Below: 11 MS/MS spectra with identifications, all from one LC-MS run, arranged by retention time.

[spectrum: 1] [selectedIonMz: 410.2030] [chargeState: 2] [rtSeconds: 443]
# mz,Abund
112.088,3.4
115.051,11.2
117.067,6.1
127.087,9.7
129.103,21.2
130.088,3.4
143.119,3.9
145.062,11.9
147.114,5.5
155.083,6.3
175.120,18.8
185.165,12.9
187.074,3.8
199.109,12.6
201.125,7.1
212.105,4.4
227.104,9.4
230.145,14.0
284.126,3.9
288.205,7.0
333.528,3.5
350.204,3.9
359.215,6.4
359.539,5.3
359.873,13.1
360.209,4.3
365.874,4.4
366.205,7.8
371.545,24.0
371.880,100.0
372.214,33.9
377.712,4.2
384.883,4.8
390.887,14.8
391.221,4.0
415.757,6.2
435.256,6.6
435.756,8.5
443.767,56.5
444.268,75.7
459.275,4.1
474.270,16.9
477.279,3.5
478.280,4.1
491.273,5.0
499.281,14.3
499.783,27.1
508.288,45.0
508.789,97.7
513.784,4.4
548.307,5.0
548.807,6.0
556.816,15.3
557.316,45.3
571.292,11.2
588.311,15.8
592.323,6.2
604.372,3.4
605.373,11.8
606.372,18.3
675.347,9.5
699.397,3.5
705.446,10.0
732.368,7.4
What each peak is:
m/z 112.088: immonium R-NH3
m/z 117.067: a2
m/z 145.062: b2
m/z 175.120: y1
m/z 288.205: y2
m/z 474.270: y4
m/z 571.292: y5-NH3
m/z 588.311: y5
m/z 675.347: y6
m/z 732.368: y7
First choice: SGSNGELR, 90%
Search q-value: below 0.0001

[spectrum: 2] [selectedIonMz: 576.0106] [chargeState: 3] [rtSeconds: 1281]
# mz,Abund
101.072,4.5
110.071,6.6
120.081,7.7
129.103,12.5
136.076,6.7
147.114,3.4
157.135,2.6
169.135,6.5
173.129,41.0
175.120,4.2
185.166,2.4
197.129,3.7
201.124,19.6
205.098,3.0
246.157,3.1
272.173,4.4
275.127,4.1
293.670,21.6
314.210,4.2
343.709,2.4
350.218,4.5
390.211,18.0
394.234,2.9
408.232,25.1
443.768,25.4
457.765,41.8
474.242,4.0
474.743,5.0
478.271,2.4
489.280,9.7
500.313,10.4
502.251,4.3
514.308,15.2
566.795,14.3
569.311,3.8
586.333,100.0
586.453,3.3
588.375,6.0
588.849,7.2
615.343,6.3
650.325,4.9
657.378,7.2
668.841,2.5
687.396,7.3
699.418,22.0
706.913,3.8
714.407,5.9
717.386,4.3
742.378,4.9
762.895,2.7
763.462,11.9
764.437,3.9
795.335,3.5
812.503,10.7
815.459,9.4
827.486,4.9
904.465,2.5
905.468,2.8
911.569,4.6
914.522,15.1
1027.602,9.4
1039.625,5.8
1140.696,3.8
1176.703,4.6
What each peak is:
m/z 101.072: immonium Q
m/z 110.071: immonium H
m/z 169.135: internal PV-CO
m/z 173.129: a2
m/z 175.120: y1
m/z 197.129: internal PV
m/z 201.124: b2
m/z 275.127: internal HH
m/z 293.670: y6²⁺
m/z 314.210: b3
m/z 350.218: internal LVH
m/z 390.211: y4
m/z 408.232: b7²⁺
m/z 457.765: b8²⁺
m/z 489.280: y5
m/z 502.251: internal VHHQ
m/z 514.308: b9²⁺
m/z 569.311: y6-NH3
m/z 586.333: y6
m/z 588.849: y11²⁺
m/z 657.378: y12²⁺
m/z 687.396: b6
m/z 699.418: y7
m/z 706.913: y13²⁺
m/z 763.462: y14²⁺
m/z 812.503: y8
m/z 815.459: b7
m/z 911.569: y9
m/z 914.522: b8
m/z 1027.602: b9
m/z 1039.625: y10
m/z 1140.696: b10
m/z 1176.703: y11
First choice: SILVHHQVILPVTGGR, 99%
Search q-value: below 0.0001

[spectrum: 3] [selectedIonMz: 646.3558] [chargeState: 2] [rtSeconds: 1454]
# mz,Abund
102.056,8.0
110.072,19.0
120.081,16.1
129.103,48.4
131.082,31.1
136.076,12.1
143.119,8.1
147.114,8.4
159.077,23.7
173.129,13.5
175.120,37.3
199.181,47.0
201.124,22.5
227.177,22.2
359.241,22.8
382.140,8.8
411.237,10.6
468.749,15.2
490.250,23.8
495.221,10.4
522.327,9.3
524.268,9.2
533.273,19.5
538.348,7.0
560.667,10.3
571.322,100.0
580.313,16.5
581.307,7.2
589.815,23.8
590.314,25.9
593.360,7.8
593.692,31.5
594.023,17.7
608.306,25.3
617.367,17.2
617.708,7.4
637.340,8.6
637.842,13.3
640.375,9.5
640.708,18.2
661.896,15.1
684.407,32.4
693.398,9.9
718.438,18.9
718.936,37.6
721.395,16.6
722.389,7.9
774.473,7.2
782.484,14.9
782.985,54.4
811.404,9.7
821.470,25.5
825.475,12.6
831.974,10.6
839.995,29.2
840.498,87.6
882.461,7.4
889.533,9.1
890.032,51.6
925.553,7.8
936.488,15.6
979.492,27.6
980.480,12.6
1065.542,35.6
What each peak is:
m/z 102.056: immonium E
m/z 110.072: immonium H
m/z 175.120: y1
m/z 199.181: a2
m/z 227.177: b2
m/z 359.241: y3
m/z 382.140: internal EDH
m/z 411.237: y7²⁺
m/z 468.749: y8²⁺
m/z 495.221: internal IEDH
m/z 524.268: y9-H2O²⁺
m/z 533.273: y9²⁺
m/z 571.322: y5
m/z 580.313: a5
m/z 581.307: y10-NH3²⁺
m/z 589.815: y10²⁺
m/z 590.314: y10²⁺+i
m/z 608.306: b5
m/z 637.842: precursor-NH3²⁺
m/z 684.407: y6
m/z 693.398: a6
m/z 721.395: b6
m/z 821.470: y7
m/z 936.488: y8
m/z 1065.542: y9
First choice: IIEDHLPDLAR, 99%
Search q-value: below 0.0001

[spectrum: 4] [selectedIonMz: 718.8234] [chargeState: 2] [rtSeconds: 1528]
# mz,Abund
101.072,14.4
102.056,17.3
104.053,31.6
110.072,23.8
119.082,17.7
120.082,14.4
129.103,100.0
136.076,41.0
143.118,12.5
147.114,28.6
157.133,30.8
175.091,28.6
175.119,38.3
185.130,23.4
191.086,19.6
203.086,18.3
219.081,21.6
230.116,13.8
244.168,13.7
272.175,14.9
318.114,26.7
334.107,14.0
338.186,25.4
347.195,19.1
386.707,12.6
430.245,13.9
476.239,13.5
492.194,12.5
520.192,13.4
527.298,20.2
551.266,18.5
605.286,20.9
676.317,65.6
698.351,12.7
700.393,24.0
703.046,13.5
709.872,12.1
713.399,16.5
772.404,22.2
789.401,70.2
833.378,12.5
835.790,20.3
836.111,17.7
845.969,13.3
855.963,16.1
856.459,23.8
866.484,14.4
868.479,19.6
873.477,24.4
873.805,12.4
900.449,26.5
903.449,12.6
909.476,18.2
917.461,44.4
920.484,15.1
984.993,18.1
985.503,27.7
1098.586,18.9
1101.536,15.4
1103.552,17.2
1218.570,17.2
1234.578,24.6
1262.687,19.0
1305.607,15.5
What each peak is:
m/z 101.072: immonium Q
m/z 102.056: immonium E
m/z 104.053: immonium M
m/z 129.103: y1-H2O
m/z 147.114: y1
m/z 191.086: a2
m/z 219.081: b2
m/z 334.107: b3
m/z 347.195: y3
m/z 476.239: y4
m/z 492.194: a4
m/z 520.192: b4
m/z 605.286: y5
m/z 676.317: y6
m/z 789.401: y7
m/z 900.449: y8-NH3
m/z 917.461: y8
m/z 1103.552: y9
m/z 1218.570: y10
First choice: M(ox)ADWQIAEEAEK, 99%
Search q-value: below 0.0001

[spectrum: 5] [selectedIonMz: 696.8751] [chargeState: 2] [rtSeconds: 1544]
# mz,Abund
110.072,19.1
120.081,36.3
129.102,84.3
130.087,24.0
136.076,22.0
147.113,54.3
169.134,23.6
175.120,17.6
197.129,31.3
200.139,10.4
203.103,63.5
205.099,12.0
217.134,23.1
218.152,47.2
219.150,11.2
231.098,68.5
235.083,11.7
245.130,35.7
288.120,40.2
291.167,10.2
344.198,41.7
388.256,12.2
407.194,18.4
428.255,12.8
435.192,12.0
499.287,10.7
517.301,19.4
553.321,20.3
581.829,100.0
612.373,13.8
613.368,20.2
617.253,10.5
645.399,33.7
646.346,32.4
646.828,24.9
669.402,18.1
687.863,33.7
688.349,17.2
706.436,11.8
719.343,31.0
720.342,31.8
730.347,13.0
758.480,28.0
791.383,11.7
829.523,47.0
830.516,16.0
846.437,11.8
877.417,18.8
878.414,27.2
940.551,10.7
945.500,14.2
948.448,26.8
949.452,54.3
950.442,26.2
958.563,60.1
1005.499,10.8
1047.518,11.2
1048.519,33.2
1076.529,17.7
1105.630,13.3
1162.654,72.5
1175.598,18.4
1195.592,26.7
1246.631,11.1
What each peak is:
m/z 120.081: immonium F
m/z 129.102: y1-H2O
m/z 130.087: y1-NH3
m/z 147.113: y1
m/z 200.139: y2-H2O
m/z 203.103: a2
m/z 205.099: internal GF
m/z 218.152: y2
m/z 231.098: b2
m/z 288.120: b3
m/z 388.256: y4
m/z 407.194: a4
m/z 428.255: internal KEAV
m/z 435.192: b4
m/z 499.287: y5-H2O
m/z 517.301: y5
m/z 553.321: y10²⁺
m/z 581.829: y11²⁺
m/z 617.253: b6-H2O
m/z 645.399: y6
m/z 646.346: y12²⁺
m/z 687.863: precursor-H2O²⁺
m/z 730.347: b7-H2O
m/z 758.480: y7
m/z 829.523: y8
m/z 940.551: y9-H2O
m/z 958.563: y9
m/z 1005.499: b9
m/z 1076.529: b10
m/z 1105.630: y10
m/z 1162.654: y11
m/z 1175.598: b11
m/z 1246.631: b12
First choice: TEGFEALKEAVAK, 99%
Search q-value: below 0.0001
Probable second peptide in the scan: VPFVASAPEAMSGK, 2+, precursor 695.86. Ions: b2 197.129, y3 291.167, b3 344.198, y7 719.343, y9 877.417, y10 948.448, y11 1047.518

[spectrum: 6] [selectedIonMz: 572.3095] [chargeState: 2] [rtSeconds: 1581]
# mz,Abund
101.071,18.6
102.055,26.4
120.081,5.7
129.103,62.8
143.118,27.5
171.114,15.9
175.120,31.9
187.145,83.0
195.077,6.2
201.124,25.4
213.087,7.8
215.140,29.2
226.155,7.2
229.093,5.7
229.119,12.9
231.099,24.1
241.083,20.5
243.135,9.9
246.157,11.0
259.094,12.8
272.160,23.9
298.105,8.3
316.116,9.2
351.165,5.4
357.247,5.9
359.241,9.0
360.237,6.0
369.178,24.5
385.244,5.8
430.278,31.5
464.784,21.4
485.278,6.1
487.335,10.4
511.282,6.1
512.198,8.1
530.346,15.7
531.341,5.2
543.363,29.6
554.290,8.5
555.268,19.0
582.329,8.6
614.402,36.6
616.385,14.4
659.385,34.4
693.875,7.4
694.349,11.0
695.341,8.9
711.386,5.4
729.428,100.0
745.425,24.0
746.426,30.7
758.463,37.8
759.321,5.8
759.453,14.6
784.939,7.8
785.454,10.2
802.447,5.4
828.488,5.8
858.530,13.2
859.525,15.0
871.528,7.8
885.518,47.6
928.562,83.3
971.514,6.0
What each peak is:
m/z 102.055: a1
m/z 175.120: y1
m/z 231.099: a2
m/z 241.083: b2-H2O
m/z 246.157: y2
m/z 259.094: b2
m/z 298.105: b3-H2O
m/z 316.116: b3
m/z 359.241: y3
m/z 430.278: y4
m/z 512.198: b5-H2O
m/z 543.363: y5
m/z 614.402: y6
m/z 729.428: y7
m/z 885.518: y9
First choice: EEGVDALALAR, 99%
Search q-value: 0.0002

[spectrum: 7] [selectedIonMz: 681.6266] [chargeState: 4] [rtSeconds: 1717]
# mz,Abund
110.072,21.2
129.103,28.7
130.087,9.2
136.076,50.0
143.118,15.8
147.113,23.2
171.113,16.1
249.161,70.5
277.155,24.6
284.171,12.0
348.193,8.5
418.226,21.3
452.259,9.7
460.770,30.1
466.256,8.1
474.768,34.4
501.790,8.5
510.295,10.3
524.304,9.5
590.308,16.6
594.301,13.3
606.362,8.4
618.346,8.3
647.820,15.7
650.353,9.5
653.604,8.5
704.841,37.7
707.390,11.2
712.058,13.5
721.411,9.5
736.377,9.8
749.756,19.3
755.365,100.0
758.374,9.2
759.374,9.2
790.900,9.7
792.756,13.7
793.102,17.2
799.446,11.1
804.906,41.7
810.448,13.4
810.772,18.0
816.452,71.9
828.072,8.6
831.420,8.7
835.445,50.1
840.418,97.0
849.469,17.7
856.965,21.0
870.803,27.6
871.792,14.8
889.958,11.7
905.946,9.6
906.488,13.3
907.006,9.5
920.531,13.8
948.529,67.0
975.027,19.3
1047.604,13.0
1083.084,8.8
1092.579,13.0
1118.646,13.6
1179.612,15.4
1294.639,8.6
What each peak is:
m/z 110.072: immonium H
m/z 129.103: y1-H2O
m/z 130.087: y1-NH3
m/z 136.076: immonium Y
m/z 147.113: y1
m/z 249.161: a2
m/z 277.155: b2
m/z 284.171: y2
m/z 348.193: b3
m/z 650.353: y17³⁺
m/z 707.390: y12²⁺
m/z 712.058: y19³⁺
m/z 749.756: y20³⁺
m/z 792.756: y21³⁺
m/z 799.446: y14²⁺
m/z 816.452: y22³⁺
m/z 856.965: y15²⁺
m/z 870.803: y23³⁺
m/z 906.488: y16²⁺
m/z 975.027: y17²⁺
m/z 1179.612: b11-H2O
First choice: LYAEIGKHVDALTGLNRAEFLQHK, 99%
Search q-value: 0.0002

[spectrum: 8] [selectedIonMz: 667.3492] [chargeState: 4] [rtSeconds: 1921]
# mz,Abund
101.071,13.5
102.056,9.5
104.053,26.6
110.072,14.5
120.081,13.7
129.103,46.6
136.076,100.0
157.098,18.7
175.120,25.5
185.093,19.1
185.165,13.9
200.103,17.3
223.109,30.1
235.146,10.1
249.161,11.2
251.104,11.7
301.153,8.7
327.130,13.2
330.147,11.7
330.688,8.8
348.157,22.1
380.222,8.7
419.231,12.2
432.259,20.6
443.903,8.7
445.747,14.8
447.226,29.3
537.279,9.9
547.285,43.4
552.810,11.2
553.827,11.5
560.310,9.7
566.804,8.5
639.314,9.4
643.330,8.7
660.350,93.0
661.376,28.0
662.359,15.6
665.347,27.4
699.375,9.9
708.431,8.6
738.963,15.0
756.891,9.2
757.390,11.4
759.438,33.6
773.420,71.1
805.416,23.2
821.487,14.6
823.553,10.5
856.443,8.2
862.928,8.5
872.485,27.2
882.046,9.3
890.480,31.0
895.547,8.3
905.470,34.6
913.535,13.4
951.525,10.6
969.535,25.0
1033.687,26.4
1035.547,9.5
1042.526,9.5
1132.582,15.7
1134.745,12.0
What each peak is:
m/z 101.071: immonium Q
m/z 102.056: immonium E
m/z 104.053: immonium M
m/z 110.072: immonium H
m/z 120.081: immonium F
m/z 129.103: a2
m/z 157.098: b2
m/z 175.120: y1
m/z 537.279: y14³⁺
m/z 699.375: y12²⁺
m/z 756.891: y13²⁺
m/z 757.390: y13²⁺+i
m/z 805.416: y14²⁺
m/z 856.443: y23³⁺
m/z 862.928: y15²⁺
m/z 905.470: y8
m/z 1042.526: y9
First choice: VGLQKVTTDDPDILEHPANVFMAR, 90%
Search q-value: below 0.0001

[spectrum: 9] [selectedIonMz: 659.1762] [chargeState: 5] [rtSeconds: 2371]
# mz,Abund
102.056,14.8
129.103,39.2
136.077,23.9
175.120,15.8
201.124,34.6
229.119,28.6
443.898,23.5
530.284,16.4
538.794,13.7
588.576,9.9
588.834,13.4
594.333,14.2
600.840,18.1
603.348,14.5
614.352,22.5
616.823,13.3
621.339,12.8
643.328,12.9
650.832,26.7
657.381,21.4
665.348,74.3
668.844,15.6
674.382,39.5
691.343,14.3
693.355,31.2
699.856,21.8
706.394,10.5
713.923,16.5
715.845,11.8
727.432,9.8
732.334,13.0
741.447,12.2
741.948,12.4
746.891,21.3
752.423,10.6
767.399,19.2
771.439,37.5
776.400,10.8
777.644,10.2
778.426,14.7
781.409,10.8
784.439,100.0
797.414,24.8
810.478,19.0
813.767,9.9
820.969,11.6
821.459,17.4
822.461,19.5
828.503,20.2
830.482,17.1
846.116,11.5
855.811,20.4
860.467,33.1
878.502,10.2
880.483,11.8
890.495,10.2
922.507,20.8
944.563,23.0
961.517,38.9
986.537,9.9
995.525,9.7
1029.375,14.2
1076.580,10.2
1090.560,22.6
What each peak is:
m/z 102.056: immonium E
m/z 175.120: y1
m/z 530.284: y9²⁺
m/z 594.333: y10²⁺
m/z 614.352: b6
m/z 621.339: y5
m/z 643.328: y11-NH3²⁺
m/z 727.432: b7
m/z 784.439: y20³⁺
m/z 810.478: b8-H2O
m/z 821.459: y7
m/z 828.503: b8
m/z 855.811: y22³⁺
m/z 878.502: y15²⁺
m/z 922.507: y8
First choice: GKVDTLITIPNDRLLQVIDKHTSIVEAFR, 90%
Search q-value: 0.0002
Probable second peptide in the scan: DLETWSELVAR, 2+, precursor 659.84. Ions: b2 229.119, y6 674.382, y7 860.467, y8 961.517, y9 1090.560

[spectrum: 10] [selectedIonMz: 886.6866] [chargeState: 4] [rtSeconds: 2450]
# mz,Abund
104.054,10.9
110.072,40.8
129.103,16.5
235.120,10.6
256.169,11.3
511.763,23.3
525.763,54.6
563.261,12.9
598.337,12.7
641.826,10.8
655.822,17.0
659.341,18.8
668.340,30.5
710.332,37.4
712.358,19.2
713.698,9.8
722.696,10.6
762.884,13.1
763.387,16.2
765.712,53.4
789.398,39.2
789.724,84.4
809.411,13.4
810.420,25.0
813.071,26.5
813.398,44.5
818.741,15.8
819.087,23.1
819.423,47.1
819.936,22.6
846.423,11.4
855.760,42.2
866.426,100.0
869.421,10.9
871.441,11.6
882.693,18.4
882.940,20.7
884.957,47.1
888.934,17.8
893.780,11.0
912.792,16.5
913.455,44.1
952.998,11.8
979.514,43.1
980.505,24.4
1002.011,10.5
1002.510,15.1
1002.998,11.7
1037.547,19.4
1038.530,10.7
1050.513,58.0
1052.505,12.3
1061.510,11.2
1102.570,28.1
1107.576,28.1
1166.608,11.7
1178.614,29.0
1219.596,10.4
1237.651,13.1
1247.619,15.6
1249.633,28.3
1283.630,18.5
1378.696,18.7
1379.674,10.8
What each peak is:
m/z 104.054: immonium M
m/z 110.072: immonium H
m/z 235.120: internal HP
m/z 525.763: b9²⁺
m/z 563.261: y5
m/z 598.337: b6
m/z 655.822: b11²⁺
m/z 668.340: b17³⁺
m/z 710.332: y6
m/z 712.358: b12²⁺
m/z 722.696: b18³⁺
m/z 762.884: b13²⁺
m/z 763.387: b13²⁺+i
m/z 765.712: b19³⁺
m/z 789.398: b20³⁺
m/z 809.411: y7
m/z 810.420: b14-H2O²⁺
m/z 813.071: b21³⁺
m/z 813.398: b21³⁺+i
m/z 819.423: b14²⁺
m/z 855.760: b22³⁺
m/z 866.426: y8
m/z 884.957: b15²⁺
m/z 913.455: b8
m/z 979.514: y9
m/z 1002.011: b17²⁺
m/z 1002.510: b17²⁺+i
m/z 1050.513: b9
m/z 1052.505: y19-NH3²⁺
m/z 1107.576: y10
m/z 1178.614: y11
m/z 1247.619: y22²⁺
m/z 1249.633: y12
m/z 1378.696: y13
First choice: LGVRGDWEHPYLTLMPHYEAAQIGVFGEMAR, 90%
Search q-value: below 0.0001

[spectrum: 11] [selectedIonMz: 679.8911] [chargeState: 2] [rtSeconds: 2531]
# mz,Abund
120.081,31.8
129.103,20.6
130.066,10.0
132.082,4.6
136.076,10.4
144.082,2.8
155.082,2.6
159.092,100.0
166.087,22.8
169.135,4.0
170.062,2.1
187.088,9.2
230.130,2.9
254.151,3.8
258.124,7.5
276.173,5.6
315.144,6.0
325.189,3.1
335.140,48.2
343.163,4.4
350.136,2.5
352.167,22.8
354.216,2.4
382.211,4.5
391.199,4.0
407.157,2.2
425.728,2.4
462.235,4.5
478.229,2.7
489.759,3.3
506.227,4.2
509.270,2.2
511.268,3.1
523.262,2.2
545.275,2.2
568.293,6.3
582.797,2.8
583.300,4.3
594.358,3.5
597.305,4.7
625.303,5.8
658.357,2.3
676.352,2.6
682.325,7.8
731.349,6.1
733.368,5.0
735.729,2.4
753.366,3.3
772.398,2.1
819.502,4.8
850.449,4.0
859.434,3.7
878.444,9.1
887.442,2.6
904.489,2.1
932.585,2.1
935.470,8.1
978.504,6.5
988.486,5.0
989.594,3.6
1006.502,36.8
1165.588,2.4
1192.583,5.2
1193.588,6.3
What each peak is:
m/z 120.081: immonium F
m/z 129.103: y1-H2O
m/z 352.167: b4-H2O
m/z 594.358: y11²⁺
m/z 819.502: y7
m/z 932.585: y8
m/z 935.470: b10-NH3
m/z 989.594: y9
First choice: NGPTGLVELAFLK, 90%
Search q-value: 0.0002

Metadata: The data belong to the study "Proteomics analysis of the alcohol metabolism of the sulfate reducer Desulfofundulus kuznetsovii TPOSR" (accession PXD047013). The analysed material came from Desulfofundulus sp. TPOSR. Cell pellets sonicated in Tris-HCl, reduced (DTT), denatured (urea), alkylated (acrylamide), protein aggregation capture on magnetic beads, trypsin digestion, C8 cleanup; nanoLC C18 50 min gradient, Orbitrap Exploris 480 MS/MS, label-free quantification. The sample: strain: TPOSR (DSM 110707); genome: GCF_011393055.1; material: cells; treatment: lactate (20 mM) as electron donor; time: mid-exponential phase. Proteins were subjected to digestion with trypsin. Instrument: Orbitrap Exploris 480, HCD.